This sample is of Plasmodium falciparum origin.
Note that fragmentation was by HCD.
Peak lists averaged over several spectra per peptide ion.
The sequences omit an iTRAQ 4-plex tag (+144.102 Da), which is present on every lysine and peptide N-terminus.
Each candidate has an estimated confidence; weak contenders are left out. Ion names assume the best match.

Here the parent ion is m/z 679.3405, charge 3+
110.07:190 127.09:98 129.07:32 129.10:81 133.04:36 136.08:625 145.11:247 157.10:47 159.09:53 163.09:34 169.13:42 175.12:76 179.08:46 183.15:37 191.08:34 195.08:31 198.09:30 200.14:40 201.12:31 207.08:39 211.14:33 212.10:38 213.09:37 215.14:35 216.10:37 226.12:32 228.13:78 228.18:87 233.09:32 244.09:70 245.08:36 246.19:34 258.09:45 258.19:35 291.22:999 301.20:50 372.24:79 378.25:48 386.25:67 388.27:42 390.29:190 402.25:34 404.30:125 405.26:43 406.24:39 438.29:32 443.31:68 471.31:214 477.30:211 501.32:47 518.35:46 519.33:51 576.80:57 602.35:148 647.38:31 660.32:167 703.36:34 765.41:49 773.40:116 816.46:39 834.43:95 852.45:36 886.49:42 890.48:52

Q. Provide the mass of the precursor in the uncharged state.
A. 2035.000 Da, found by subtracting 1.00728 from the m/z and multiplying the difference by 3.

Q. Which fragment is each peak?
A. internal GA = 129.07, internal GV-CO = 129.10, imm. Y = 136.08, tag ion = 145.11, internal GV = 157.10, internal QV-CO = 200.14, internal QV = 228.13, internal GAD = 244.09, internal DE = 245.08, b1 = 258.19, y1 = 291.22, b3 = 372.24, y2 = 390.29, a4 = 443.31, b4 = 471.31, y3-NH3 = 501.32, y3 = 518.35, b5 = 602.35, b6 = 765.41, b7-H2O = 834.43, b7 = 852.45, y7 = 890.48

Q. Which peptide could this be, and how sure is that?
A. LGGVMYSYMGADEQVK, 0.99

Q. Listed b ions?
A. b1, b3, b4, b5, b6 and b7.

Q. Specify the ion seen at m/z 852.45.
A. Peak at m/z 852.45, assigned b7: the first 7 residues (LGGVMYS), charge 1+.

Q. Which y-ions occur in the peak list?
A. y1, y2, y3 and y7.